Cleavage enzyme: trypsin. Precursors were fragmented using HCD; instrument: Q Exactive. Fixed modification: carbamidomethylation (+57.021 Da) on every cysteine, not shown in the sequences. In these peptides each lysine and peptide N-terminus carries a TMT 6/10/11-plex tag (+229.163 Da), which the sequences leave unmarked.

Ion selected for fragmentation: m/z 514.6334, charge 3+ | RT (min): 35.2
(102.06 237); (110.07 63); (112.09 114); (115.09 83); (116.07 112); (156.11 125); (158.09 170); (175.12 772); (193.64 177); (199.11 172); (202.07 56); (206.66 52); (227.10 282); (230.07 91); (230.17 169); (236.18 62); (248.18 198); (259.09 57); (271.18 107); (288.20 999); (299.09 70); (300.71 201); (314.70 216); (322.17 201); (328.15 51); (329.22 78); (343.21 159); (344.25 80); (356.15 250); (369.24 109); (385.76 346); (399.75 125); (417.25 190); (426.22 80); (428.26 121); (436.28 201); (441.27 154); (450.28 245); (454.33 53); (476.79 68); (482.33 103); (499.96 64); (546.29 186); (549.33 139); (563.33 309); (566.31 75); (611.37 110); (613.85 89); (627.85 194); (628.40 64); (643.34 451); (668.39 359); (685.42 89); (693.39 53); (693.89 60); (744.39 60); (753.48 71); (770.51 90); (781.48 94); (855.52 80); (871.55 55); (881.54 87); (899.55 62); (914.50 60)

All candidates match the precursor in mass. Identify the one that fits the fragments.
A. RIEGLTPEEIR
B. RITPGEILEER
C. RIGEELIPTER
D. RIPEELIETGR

Option A: RIEGLTPEEIR. b and y ions matched in the spectrum: 18 for A, 4 for B, 4 for C and 2 for D.

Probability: 0.99
Fragment assignments: 102.06 -> immonium E | 112.09 -> immonium R-NH3 | 158.09 -> y1-NH3 | 175.12 -> y1 | 193.64 -> b1²⁺ | 199.11 -> int. TP | 227.10 -> int. PE | 230.17 -> intact tag | 259.09 -> int. EE | 271.18 -> y2-NH3 | 288.20 -> y2 | 314.70 -> b3²⁺ | 322.17 -> y5²⁺ | 328.15 -> int. TPE | 343.21 -> b4²⁺ | 356.15 -> int. PEE | 399.75 -> b5²⁺ | 417.25 -> y3 | 441.27 -> b6-H2O²⁺ | 450.28 -> b6²⁺ | 482.33 -> b2-NH3 | 546.29 -> y4 | 563.33 -> b8²⁺ | 611.37 -> b3-NH3 | 627.85 -> b9²⁺ | 628.40 -> b3 | 643.34 -> y5 | 668.39 -> b4-NH3 | 685.42 -> b4 | 744.39 -> y6 | 781.48 -> b5-NH3 | 871.55 -> a6 | 881.54 -> b6-H2O | 899.55 -> b6 | 914.50 -> y8